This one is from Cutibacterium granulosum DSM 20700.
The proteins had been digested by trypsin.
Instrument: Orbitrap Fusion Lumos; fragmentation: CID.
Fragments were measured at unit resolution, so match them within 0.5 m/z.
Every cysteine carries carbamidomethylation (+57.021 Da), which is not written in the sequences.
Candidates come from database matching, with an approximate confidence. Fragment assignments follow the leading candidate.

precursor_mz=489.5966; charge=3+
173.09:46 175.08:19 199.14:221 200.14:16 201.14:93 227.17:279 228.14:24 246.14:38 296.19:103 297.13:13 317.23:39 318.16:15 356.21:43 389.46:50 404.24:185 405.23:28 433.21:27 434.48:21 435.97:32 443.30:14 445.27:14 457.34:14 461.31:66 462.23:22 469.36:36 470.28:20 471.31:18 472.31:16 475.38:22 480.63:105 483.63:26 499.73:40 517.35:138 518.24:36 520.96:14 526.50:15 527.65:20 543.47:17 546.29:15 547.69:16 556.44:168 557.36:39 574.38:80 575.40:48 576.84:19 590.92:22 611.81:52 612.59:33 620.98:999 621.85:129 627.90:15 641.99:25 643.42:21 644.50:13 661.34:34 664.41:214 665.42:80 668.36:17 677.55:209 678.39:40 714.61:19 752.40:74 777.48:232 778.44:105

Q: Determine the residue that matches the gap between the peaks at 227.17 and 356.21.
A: gap=129.04; residue=glutamate (E); residue mass=129.04

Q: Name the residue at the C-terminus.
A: Arginine, R.

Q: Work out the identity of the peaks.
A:
y8 2+ 499.73
y9 2+ 556.44
y10 2+ 620.98
y11 2+ 677.55
b2 227.17
b3 356.21
b4 469.36
a2 199.14

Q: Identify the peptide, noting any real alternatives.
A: ILELQSDHWIGR, very strong

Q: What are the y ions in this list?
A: y8, y9, y10 and y11.

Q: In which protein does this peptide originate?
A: NUDIX family hydrolase (H641_09235, U1F894), residues 151 to 162; it is shared, with other genes numbering 1.